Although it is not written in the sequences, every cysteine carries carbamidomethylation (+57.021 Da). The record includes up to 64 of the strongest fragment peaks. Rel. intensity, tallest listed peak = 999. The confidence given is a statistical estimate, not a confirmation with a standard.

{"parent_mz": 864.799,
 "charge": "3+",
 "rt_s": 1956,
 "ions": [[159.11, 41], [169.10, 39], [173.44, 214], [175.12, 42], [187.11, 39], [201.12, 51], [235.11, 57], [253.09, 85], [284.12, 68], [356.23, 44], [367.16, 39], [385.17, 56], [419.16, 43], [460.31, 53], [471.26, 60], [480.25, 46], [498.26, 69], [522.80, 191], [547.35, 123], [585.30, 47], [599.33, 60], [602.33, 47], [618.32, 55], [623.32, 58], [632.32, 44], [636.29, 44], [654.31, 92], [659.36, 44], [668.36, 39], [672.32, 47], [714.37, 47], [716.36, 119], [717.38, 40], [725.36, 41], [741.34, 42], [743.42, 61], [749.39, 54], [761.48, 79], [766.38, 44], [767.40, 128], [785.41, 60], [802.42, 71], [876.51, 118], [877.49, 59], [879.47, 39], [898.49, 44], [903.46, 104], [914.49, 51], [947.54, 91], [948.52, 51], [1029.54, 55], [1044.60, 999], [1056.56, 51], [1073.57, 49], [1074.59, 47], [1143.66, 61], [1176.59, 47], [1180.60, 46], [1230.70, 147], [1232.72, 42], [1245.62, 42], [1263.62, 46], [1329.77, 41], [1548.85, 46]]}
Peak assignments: 1044.60 y10 | 522.80 y10++ | 1230.70 y12 | 547.35 y5 | 716.36 b13-H2O++ | 876.51 y8 | 947.54 y9 | 761.48 y7 | 284.12 PAD internal | 1143.66 y11 | 471.26 b4 | 623.32 b11-H2O++ | 235.11 FS internal | 385.17 PADT internal | 460.31 y4 | 201.12 IS internal | 914.49 b8 | 1176.59 b10 | 714.37 b6 | 1263.62 b11 | 766.38 b14-NH3++ | 632.32 b11++ | 356.23 b3 | 1245.62 b11-H2O | 1329.77 y13 | 159.11 SV-CO internal | 725.36 b13++ | 187.11 SV internal | 169.10 PA internal
Hits:
  KNIDKDISDFSVSVPADTISSIIK	99%
Calculated mass: 2591.3694 Da; Bonds covered: 14 of 23; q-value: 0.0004; Measured neutral mass: 2591.375 Da; Order taken from the database: K1-I3, K5-D6, I7-S8, D9-F10, T18-I19, S21-K24

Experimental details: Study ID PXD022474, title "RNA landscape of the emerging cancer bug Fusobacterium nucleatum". Biological source: Fusobacterium nucleatum subsp. nucleatum ATCC 23726. The sample: strain: ATCC 23726. Proteins were subjected to digestion with trypsin. Measured on Orbitrap Fusion (HCD).